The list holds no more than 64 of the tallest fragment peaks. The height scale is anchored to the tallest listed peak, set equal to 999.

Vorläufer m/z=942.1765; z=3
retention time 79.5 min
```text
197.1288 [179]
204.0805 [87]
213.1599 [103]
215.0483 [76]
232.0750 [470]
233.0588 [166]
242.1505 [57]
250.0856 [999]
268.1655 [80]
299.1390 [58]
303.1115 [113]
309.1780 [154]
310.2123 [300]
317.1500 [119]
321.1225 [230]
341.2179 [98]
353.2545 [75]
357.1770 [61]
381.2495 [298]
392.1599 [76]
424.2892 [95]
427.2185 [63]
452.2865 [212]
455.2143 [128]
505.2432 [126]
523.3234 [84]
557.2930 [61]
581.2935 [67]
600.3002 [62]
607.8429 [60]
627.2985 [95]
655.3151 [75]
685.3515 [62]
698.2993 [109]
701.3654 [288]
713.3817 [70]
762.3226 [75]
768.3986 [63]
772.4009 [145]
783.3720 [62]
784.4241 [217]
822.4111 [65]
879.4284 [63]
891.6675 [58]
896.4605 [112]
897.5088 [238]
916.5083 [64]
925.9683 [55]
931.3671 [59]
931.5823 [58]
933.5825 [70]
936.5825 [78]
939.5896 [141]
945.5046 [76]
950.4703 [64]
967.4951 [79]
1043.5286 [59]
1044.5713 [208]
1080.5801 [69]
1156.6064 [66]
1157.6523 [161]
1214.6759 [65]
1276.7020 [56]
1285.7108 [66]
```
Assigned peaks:
213.16,b2
232.08,y2-H2O
242.15,int(LGA)
250.09,y2
268.17,int(APV)
303.11,y3-H2O
310.21,int(PVL)
321.12,y3
341.22,b3
357.18,int(GDLA)
381.25,int(IAPV)
392.16,y4
452.29,int(PVLAA)
505.24,y5
600.30,b6
701.37,y7
713.38,b7
772.40,y8
784.42,b8
897.51,b9
1044.57,b10
1157.65,b11
1214.68,b12
1285.71,b13
Sequences that fit:
1. VLQSGDLALFLGAGNLNQQIAPVLAAC[Carbamidomethyl]A - 99%
Monoisotopic mass: 2823.4953 Da; Intensity explained: 59%; Backbone bonds with an ion: 16 of 27; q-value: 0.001; Protein match: UDP-N-acetylmuramate--L-alanine ligase (murC, P74528); Organism: Synechocystis sp.

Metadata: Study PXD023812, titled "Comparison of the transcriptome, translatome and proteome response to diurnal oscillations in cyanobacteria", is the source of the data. The origin of the sample is Synechocystis sp. PCC 6803 substr. GT-I. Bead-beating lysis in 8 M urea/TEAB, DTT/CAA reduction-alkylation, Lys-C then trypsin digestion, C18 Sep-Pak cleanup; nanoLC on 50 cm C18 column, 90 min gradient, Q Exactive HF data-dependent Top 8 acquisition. Sample conditions: strain: PCC 6803 substrain GT-I; material: cells; medium: BG-11; setting: turbidostat photobioreactor, artificial day-night light regime, 7% CO2. enzyme=trypsin. Run on Q Exactive HF, fragmented with HCD.